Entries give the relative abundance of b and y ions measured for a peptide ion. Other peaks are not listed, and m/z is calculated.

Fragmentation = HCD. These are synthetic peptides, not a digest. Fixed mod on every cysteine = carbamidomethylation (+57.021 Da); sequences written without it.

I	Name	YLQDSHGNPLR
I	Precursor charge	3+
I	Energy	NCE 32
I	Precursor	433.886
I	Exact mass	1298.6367
peak_mz	RelativeIntensity	annotation
175.119	34	y1
193.132	2	y3^2
277.155	10	b2
288.203	4	y2
347.193	38	y6^2
385.256	41	y3
390.709	32	y7^2
405.213	1	b3
448.223	22	y8^2
499.299	19	y4
512.252	19	y9^2
556.320	100	y5
563.270	1	b10^2
568.794	24	y10^2
693.379	21	y6
780.411	24	y7
895.438	23	y8
1023.497	1	y9
//

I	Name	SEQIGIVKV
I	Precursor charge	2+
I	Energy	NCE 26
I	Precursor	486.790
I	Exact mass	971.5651
peak_mz	RelativeIntensity	annotation
118.086	8	y1
217.082	70	b2
246.181	50	y2
345.140	68	b3
345.250	30	y3
378.753	13	y7^2
428.250	3	b8^2
443.274	2	y8^2
458.225	14	b4
458.334	7	y4
515.246	11	b5
515.355	100	y5
628.330	14	b6
628.439	62	y6
727.398	13	b7
756.498	84	y7
855.493	2	b8
885.540	3	y8
//

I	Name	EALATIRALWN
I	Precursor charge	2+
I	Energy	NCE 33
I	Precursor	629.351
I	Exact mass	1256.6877
peak_mz	RelativeIntensity	annotation
133.061	60	y1
201.087	100	b2
314.171	38	b3
319.140	43	y2
378.224	1	b7^2
385.208	7	b4
413.743	2	b8^2
432.224	2	y3
437.251	1	y7^2
470.285	1	b9^2
472.769	1	y8^2
486.256	2	b5
503.261	1	y4
563.324	4	b10^2
659.362	28	y5
755.441	14	b7
772.446	35	y6
826.478	11	b8
873.494	90	y7
939.562	49	b9
944.531	90	y8
1057.615	24	y9
1125.641	15	b10
1128.652	2	y10
//

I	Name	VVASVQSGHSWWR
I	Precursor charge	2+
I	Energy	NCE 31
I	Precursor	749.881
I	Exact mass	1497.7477
peak_mz	RelativeIntensity	annotation
175.119	17	y1
199.144	65	b2
270.181	21	b3
357.213	23	b4
361.198	15	y2
456.282	5	b5
458.215	4	y7^2
522.244	11	y8^2
547.278	13	y3
571.778	18	y9^2
584.340	2	b6
615.294	37	y10^2
634.310	26	y4
650.813	80	y11^2
700.347	21	y12^2
771.369	19	y5
828.390	39	y6
865.453	4	b9
915.422	83	y7
952.485	5	b10
1043.481	100	y8
1142.549	61	y9
1229.581	42	y10
1300.618	69	y11
1324.643	2	b12
1399.687	2	y12
//